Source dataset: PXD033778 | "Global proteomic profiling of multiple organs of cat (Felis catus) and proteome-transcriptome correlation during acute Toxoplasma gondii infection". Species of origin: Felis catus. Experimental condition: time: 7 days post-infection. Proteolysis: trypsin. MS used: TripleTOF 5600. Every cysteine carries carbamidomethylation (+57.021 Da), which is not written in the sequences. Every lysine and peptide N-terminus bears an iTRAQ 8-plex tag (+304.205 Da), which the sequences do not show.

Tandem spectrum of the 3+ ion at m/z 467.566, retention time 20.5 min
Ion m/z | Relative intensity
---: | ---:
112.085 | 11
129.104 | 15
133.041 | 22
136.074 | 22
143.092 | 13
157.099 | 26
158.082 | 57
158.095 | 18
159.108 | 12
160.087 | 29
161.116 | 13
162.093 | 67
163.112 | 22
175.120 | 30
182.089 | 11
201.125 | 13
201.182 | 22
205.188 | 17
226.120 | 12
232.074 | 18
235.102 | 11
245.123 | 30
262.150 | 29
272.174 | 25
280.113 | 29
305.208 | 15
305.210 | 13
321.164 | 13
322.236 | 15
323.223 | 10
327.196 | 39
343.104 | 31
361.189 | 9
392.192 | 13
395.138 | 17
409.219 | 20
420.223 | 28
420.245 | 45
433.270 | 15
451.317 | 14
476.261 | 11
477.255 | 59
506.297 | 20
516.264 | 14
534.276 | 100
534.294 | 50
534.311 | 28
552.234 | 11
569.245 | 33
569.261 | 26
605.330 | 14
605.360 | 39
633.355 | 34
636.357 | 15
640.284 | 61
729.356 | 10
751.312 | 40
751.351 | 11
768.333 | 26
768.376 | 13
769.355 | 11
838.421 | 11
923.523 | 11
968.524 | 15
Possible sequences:
1. DGGVQACFSR	0.99
Chemical formula: C51[13C]7H93N18[15N]O19S; Explained intensity: 42%; Protein: G protein subunit alpha i3 (GNAI3, A0ABI7ZTR9); Residues: 133-142; Organism: Felis catus; Measured neutral mass: 1399.676 Da
Explained peaks:
ion	m/z
y1	175.120
y2	262.150
y3	409.219
y4	569.245
y5	640.284
y6	768.333
b1	420.245
b2	477.255
b3	534.276
b4	633.355
y1-NH3	158.095
y2-NH3	245.123
y3-NH3	392.192
y4-NH3	552.234
y6-NH3	751.312
b3-H2O	516.264
a3	506.297
int(CFS)	395.138
imm R-NH3	112.085
imm C(cam)	133.041
tag ion	305.210